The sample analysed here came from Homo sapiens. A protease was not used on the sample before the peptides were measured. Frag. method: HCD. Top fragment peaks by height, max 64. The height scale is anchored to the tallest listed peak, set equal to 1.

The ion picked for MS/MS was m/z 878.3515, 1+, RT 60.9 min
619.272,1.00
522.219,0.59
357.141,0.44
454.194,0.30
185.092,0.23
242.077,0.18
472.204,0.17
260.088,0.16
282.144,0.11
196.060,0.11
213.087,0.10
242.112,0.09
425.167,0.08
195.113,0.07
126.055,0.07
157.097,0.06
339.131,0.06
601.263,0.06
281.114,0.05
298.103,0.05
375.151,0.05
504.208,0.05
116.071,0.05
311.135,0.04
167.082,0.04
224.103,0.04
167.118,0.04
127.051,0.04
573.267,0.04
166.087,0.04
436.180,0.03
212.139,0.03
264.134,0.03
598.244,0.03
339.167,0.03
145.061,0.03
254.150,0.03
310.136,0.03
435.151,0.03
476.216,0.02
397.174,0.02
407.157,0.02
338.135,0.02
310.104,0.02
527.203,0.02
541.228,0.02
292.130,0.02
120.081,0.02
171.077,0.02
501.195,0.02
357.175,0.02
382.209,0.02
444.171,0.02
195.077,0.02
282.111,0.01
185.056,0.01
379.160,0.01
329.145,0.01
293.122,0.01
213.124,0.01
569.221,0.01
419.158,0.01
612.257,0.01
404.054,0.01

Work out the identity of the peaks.
b5 (454.194); a2 (185.092); internal SGD-18 (242.077); internal SGD (260.088); a3 (282.144); b2 (213.087); internal PGS (242.112); y4 (425.167); y2 (281.114); internal PGS-18 (224.103); y1 (166.087); b5-18 (436.180); b7 (598.244); b3 (310.136); y4-18 (407.157); y3 (338.135); b6 (541.228); imm(F) (120.081); internal PGSSGD (501.195); internal PGSS (329.145); y6 (569.221)

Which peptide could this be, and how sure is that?
[Gln->pyro-Glu]-QTPGSSGDF 0.98

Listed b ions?
b2, b3, b5, b6 and b7.